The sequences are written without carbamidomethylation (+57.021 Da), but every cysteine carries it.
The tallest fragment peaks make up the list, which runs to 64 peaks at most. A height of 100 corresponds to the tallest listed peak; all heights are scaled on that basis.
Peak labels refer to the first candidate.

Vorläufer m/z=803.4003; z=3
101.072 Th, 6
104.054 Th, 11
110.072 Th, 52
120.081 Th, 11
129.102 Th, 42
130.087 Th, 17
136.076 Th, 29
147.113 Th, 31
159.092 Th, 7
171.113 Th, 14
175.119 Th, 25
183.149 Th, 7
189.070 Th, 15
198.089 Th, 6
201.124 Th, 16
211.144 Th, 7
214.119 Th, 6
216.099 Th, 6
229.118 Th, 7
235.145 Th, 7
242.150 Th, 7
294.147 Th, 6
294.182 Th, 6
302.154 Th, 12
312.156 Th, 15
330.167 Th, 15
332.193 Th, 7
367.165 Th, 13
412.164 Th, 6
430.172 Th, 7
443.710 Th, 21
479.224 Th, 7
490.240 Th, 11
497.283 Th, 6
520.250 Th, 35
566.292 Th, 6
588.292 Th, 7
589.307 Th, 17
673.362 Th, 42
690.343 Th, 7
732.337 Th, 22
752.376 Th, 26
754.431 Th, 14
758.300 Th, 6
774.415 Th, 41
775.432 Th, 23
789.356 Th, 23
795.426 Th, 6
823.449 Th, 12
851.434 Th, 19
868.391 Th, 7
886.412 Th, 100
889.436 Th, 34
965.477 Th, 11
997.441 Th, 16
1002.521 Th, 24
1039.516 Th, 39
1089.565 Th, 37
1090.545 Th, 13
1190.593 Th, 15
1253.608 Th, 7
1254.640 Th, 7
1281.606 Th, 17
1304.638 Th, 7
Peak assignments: y1 +K = 147.11; y3 +GQ = 332.19; y5 +GM = 520.25; y7 +PD = 732.34; y8 +G = 789.36; y9 +P = 886.41; y9^2+ = 443.71; b4 = 490.24; b5 +V = 589.31; b6 +Y = 752.38; b7 +V = 851.43; b8 +N = 965.48; b12 = 1281.61; y1-H2O = 129.10; y1-NH3 = 130.09; y9-H2O = 868.39; y10-NH3 = 997.44; a7 = 823.45; int GAL = 242.15; imm(Q) = 101.07; imm(M) = 104.05; imm(F) = 120.08; imm(Y) = 136.08
Putative IDs: {"GRFEVYVNSTGALQPGPDGMGQK": 0.90}
Molecular formula: C104H162N30O34S
Monoisotopic mass: 2407.1590 Da
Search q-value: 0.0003
Taxon: Neurospora crassa

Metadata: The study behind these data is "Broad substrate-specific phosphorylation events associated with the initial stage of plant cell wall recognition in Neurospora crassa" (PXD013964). Origin (species): Neurospora crassa. Sample conditions: strain: FGSC 2489; genotype: wild type; medium: Vogel's salts, pre-grown on 2% sucrose; treatment: D-xylose; dose: 2 mM; time: 2 minute. The sample was digested using trypsin. MS/MS acquired on Q Exactive.